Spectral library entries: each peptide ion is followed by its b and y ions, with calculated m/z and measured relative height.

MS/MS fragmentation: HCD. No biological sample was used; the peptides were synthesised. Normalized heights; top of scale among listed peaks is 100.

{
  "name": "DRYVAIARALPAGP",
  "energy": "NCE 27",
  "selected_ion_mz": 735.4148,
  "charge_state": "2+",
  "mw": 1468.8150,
  "ms2": [[116.07,4,"y_1"],[173.09,4,"y_2"],[244.13,1,"y_3"],[272.14,4,"b_2"],[341.18,10,"y_4"],[454.27,1,"y_5"],[534.27,1,"b_4"],[565.33,4,"b_10 2+"],[649.37,3,"b_12 2+"],[677.90,100,"y_13 2+"],[718.39,2,"b_6"],[752.44,2,"y_8"],[865.53,2,"y_9"],[936.56,3,"y_10"],[1035.63,2,"y_11"],[1198.69,7,"y_12"]]
}

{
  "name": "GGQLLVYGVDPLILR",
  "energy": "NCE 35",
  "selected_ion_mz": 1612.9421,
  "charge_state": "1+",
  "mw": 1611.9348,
  "ms2": [[175.12,6,"y_1"],[243.11,2,"b_3"],[288.20,1,"y_2"],[356.19,2,"b_4"],[401.29,1,"y_3"],[469.28,2,"b_5"],[514.37,1,"y_4"],[568.35,2,"b_6"],[611.42,100,"y_5"],[726.45,1,"y_6"],[731.41,1,"b_7"],[788.43,1,"b_8"],[882.54,1,"y_8"],[887.50,1,"b_9"],[1002.53,1,"b_10"],[1045.60,1,"y_9"],[1144.67,1,"y_10"],[1257.76,1,"y_11"],[1325.75,1,"b_13"]]
}

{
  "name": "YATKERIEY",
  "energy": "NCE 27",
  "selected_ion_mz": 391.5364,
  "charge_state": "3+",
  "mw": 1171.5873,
  "ms2": [[182.08,26,"y_1"],[232.63,1,"b_4 2+"],[235.11,9,"b_2"],[311.12,1,"y_2"],[336.16,1,"b_3"],[375.20,9,"b_6 2+"],[419.23,25,"y_6 2+"],[431.74,2,"b_7 2+"],[464.25,1,"b_4"],[469.75,47,"y_7 2+"],[496.26,39,"b_8 2+"],[505.27,100,"y_8 2+"],[580.31,6,"y_4"],[709.35,27,"y_5"],[749.39,1,"b_6"],[837.45,15,"y_6"],[938.49,2,"y_7"]]
}

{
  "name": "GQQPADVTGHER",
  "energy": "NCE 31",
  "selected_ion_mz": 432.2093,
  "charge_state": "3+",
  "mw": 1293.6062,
  "ms2": [[175.12,27,"y_1"],[186.09,56,"b_2"],[221.11,4,"y_3 2+"],[249.62,7,"y_4 2+"],[300.15,12,"y_5 2+"],[304.16,12,"y_2"],[314.15,7,"b_3"],[349.68,12,"y_6 2+"],[407.20,14,"y_7 2+"],[441.22,11,"y_3"],[442.71,18,"y_8 2+"],[482.24,7,"b_5"],[491.24,53,"y_9 2+"],[498.24,59,"y_4"],[555.27,2,"y_10 2+"],[599.29,100,"y_5"],[698.36,35,"y_6"],[813.38,55,"y_7"],[884.42,54,"y_8"]]
}

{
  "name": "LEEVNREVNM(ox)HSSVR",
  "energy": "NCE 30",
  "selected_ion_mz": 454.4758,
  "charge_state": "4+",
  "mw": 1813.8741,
  "ms2": [[175.12,21,"y_1"],[243.13,38,"b_2"],[274.19,1,"y_2"],[293.16,31,"y_5 2+"],[361.22,26,"y_3"],[366.68,13,"y_6 2+"],[410.87,1,"y_10 3+"],[423.70,11,"y_7 2+"],[448.25,95,"y_4"],[448.89,9,"y_11 3+"],[473.23,6,"y_8 2+"],[481.91,20,"y_12 3+"],[524.92,100,"y_13 3+"],[567.94,80,"y_14 3+"],[585.31,51,"y_5"],[615.79,3,"b_10 2+"],[615.80,3,"y_10 2+"],[672.83,22,"y_11 2+"],[722.36,24,"y_12 2+"],[732.35,4,"y_6"],[786.88,5,"y_13 2+"],[846.39,5,"y_7"]]
}

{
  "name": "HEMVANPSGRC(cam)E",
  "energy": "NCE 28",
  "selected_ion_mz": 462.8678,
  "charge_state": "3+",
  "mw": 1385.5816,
  "ms2": [[148.06,2,"y_1"],[267.11,36,"b_2"],[284.63,3,"b_5 2+"],[308.09,4,"y_2"],[353.15,100,"y_6 2+"],[398.15,39,"b_3"],[497.22,68,"b_4"],[521.21,71,"y_4"],[540.26,7,"b_10 2+"],[568.25,60,"b_5"],[608.25,77,"y_5"],[682.30,48,"b_6"],[705.30,88,"y_6"],[819.34,2,"y_7"]]
}

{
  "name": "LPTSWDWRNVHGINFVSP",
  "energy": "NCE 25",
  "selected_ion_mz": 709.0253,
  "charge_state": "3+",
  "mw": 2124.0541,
  "ms2": [[116.07,57,"y_1"],[203.10,72,"y_2"],[211.14,5,"b_2"],[312.19,4,"b_3"],[700.33,20,"b_6"],[725.35,4,"b_12 2+"],[781.90,6,"b_13 2+"],[838.92,19,"b_14 2+"],[912.45,61,"b_15 2+"],[957.97,12,"y_16 2+"],[961.99,100,"b_16 2+"],[1005.50,63,"b_17 2+"],[1006.49,22,"y_17 2+"]]
}